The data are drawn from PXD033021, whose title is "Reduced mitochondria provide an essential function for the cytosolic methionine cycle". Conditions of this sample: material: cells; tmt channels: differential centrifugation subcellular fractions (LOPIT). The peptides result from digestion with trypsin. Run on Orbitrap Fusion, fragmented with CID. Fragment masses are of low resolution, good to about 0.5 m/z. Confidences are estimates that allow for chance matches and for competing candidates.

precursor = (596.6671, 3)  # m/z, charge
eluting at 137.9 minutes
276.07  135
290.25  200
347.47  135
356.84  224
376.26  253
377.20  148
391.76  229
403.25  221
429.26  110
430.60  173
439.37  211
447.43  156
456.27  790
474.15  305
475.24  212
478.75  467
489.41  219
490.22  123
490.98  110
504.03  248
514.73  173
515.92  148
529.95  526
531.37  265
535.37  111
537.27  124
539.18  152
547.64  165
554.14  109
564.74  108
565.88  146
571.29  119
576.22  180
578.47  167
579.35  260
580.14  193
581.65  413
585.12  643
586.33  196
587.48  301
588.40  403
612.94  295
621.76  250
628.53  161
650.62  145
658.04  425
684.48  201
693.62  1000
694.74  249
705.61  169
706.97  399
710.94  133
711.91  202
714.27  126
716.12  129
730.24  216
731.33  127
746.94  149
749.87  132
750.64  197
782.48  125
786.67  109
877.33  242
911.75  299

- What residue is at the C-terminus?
  That is arginine (R).

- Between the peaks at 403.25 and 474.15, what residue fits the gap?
  They sit 70.90 apart, and that matches alanine (A) (residue mass 71.04).

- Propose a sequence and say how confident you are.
  [TMT6plex]-ALPSLAEFQQALDR, probability 99%

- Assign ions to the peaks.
  - y3, 403.25
- y7(2+), 439.37
- b7(2+), 456.27
- y4, 474.15
- b8(2+), 529.95
- y9(2+), 539.18
- b10(2+), 658.04
- b11(2+), 693.62
- y6, 730.24
- y6 iso1, 731.33
- b12(2+), 749.87
- b6, 782.48
- y7, 877.33

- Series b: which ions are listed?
  b6, b7, b8, b10, b11 and b12.

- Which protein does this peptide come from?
  Ubiquitin-like domain-containing protein (PAPYR_3187, A0ABQ8UMZ7), residues 235 to 248.